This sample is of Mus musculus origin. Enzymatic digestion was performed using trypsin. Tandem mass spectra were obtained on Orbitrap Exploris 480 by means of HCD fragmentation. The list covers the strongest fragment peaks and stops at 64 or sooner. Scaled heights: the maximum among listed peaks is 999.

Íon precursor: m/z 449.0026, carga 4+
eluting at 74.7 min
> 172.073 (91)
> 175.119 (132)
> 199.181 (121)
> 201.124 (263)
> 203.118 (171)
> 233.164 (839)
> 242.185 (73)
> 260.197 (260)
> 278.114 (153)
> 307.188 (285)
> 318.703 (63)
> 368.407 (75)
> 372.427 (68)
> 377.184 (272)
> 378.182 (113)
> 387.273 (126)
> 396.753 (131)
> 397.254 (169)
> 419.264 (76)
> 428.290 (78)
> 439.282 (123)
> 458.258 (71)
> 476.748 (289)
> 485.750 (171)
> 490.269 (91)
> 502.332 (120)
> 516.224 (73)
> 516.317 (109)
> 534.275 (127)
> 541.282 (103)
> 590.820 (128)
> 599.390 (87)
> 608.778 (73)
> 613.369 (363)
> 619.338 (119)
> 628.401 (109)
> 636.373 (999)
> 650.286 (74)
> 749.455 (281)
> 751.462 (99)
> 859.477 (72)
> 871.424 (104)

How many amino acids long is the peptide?
The peptide is 15 residues long.

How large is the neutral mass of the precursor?
By the relation M = (m/z − 1.00728) × 4, M is 1791.981 Da.

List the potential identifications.
RQAEEEKVPLPELVR - 0.99

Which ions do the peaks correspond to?
175.119 y1 | 307.188 y5++ | 387.273 y3 | 476.748 b8-H2O++ | 485.750 b8++ | 516.317 y4 | 534.275 b9++ | 590.820 b10++ | 613.369 y5 | 871.424 b7